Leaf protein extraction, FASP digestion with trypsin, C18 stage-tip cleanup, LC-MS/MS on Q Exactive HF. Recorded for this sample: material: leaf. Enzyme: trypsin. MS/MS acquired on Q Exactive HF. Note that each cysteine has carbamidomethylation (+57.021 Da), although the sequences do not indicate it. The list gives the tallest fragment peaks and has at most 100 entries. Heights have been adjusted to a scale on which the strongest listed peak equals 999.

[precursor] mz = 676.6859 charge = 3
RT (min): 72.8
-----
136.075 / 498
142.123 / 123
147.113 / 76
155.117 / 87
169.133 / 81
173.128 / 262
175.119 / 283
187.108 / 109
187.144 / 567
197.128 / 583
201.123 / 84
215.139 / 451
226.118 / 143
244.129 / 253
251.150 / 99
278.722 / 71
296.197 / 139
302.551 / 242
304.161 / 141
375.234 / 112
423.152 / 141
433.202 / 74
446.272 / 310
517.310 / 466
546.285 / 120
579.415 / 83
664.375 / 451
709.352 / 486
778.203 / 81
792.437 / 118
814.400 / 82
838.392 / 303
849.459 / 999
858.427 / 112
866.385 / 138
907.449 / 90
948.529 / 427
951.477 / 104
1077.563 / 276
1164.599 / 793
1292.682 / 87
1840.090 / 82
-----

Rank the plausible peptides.
ITVSGYDKSEVGQFAASIR (confident)

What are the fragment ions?
136.075 is imm Y, 173.128 is internal TV-CO, 175.119 is y1, 187.108 is internal VS, 187.144 is a2, 197.128 is b2-H2O, 201.123 is internal TV, 215.139 is b2, 244.129 is internal DK, 296.197 is b3-H2O, 375.234 is y3, 423.152 is internal SGYD, 446.272 is y4, 517.310 is y5, 664.375 is y6, 792.437 is y7, 814.400 is y15^2+, 849.459 is y8, 907.449 is y17^2+, 948.529 is y9, 951.477 is b9, 1077.563 is y10, 1164.599 is y11, 1292.682 is y12
Looks chimeric with: ITLHLKEDQLEYLEER/3 at m/z 677.02, with 304.161 is y2, 433.202 is y3, 546.285 is y4, 709.352 is y5, 838.392 is y6